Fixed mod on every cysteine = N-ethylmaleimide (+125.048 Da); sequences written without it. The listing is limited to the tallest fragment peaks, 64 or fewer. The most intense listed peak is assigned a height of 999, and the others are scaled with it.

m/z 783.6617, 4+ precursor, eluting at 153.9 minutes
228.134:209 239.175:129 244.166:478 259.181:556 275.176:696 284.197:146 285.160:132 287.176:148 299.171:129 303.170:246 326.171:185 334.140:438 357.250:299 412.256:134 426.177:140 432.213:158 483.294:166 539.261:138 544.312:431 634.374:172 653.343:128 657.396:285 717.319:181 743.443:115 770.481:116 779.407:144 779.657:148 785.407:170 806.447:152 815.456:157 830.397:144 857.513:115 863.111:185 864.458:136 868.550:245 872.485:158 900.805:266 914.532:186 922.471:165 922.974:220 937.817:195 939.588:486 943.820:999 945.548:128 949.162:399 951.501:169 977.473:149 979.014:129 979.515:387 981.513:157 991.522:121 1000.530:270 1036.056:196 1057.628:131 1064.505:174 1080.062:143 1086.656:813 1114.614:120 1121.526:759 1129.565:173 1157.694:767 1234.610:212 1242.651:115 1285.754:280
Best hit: [+42.0106]-FIELDANKDGFIDLHELKDALNQVGFK 0.35
Observed mass: 3130.618 Da
Annotated peaks: y9 (991.522), y14++ (806.447), y19++ (1080.062), y23+++ (863.111), y24+++ (900.805), y25+++ (943.820), y26+++ (981.513), b2 (303.170), b3 (432.213), b2-H2O (285.160), a2 (275.176), p-NH3++++ (779.407), int. ALN (299.171), p-NH3++++ isotope (779.657)

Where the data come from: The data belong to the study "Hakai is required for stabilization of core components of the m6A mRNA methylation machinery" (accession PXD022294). Organism(s): Drosophila melanogaster. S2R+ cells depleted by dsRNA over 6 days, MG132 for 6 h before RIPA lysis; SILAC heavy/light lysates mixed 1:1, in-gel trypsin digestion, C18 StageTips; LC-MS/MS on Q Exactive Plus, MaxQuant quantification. Conditions of this sample: strain: S2R+; material: cells; silac mix: Hakai knockdown (heavy) vs lacZ control knockdown (light), forward. enzyme=trypsin. The instrument was Q Exactive Plus, and the fragmentation method was HCD.